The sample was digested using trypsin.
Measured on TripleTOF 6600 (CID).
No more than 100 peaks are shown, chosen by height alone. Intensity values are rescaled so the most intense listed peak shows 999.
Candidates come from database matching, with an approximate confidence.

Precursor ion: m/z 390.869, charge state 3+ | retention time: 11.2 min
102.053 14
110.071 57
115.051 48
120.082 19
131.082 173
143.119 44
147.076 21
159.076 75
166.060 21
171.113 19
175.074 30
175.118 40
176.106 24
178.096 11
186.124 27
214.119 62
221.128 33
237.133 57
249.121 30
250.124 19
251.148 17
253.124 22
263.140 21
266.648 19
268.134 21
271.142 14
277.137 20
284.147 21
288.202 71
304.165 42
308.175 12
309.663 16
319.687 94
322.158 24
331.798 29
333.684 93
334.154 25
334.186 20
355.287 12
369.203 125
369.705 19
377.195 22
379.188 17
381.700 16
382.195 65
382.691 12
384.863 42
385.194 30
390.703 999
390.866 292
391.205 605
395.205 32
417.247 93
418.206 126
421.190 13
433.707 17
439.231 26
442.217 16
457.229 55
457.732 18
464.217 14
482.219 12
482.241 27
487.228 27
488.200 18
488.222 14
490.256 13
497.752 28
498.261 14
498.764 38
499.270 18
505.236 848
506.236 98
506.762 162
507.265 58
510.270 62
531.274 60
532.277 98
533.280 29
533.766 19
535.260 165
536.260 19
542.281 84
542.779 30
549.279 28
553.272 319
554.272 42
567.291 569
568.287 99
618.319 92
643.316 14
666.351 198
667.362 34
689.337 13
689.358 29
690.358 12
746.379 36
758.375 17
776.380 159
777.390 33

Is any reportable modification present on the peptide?
Modifications to report: none.

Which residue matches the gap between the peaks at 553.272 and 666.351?
The residue mass of leucine or isoleucine (L/I) is 113.084, which matches the gap of 113.079.

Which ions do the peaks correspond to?
175.12 (y1), 304.17 (y2), 418.21 (y3), 505.24 (y4), 253.12 (y4++), 618.32 (y5), 309.66 (y5++), 689.36 (y6), 776.38 (y7), 457.23 (y8++), 506.76 (y9++), 542.28 (y10++), 159.08 (b2), 395.21 (b4), 482.24 (b5), 553.27 (b6), 277.14 (b6++), 666.35 (b7), 333.68 (b7++), 377.20 (b8++), 487.23 (y4-H2O), 488.20 (y4-NH3), 758.38 (y7-H2O), 497.75 (y9-H2O++), 533.77 (y10-NH3++), 464.22 (b5-H2O), 535.26 (b6-H2O), 268.13 (b6-H2O++), 131.08 (a2), 384.86 (p-H2O+++), 390.87 (p+++), 143.12 (int. AV-CO), 171.11 (int. AV), 237.13 (int. VH), 102.05 (immonium E), 110.07 (immonium H), 334.19 (b7++ isotope), 385.19 (p-H2O+++ isotope), 457.73 (y8++ isotope), 506.24 (y4 isotope), 507.27 (y9++ isotope), 536.26 (b6-H2O isotope), 542.78 (y10++ isotope), 554.27 (b6 isotope), 690.36 (y6 isotope), 777.39 (y7 isotope)

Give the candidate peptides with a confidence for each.
SAVHSAISNER [0.99]